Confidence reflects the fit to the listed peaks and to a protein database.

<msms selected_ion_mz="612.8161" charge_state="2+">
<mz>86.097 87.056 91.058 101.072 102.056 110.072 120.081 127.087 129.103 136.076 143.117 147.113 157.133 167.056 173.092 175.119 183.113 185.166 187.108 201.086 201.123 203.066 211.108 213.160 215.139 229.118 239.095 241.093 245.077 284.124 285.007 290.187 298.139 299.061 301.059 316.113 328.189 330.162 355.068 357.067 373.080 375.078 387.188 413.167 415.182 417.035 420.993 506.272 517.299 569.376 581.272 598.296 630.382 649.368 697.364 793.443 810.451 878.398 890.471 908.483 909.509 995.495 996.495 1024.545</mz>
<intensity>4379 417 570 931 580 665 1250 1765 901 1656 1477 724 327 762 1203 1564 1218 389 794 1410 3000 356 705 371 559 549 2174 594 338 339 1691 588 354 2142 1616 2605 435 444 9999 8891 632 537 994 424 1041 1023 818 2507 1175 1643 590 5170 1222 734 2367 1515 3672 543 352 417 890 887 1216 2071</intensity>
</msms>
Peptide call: AEDVLVPYYR - high
Chemical formula: C57H85N13O17 | Precursor error: -0.8 ppm | Matched intensity: 33% | Bond coverage: 6 of 9 | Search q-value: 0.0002 | Source protein: Pyruvate dehydrogenase E1 component subunit alpha (pdhA, A0A233WCY7) | Species: Pseudomonas aeruginosa | Stretches of unproven order: A1-E2, P7-Y9
Interpreted peaks:
y4	598.296
immonium L/I	86.097
y6	810.451
b3	316.113
y5	697.364
y8	1024.545
immonium Y	136.076
y1	175.119
b2	201.086
a2	173.092
b4	415.182
a4	387.188
y7	909.509
y4-NH3	581.272
immonium E	102.056
internal-DVL	328.189

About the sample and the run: The sample was prepared from Pseudomonas aeruginosa BWHPSA046. The proteins underwent trypsin digestion. The experiment used Q Exactive Plus as its mass spectrometer. Peaks come from MaxQuant's processed lists, in which most multiply charged fragments are given as 1+.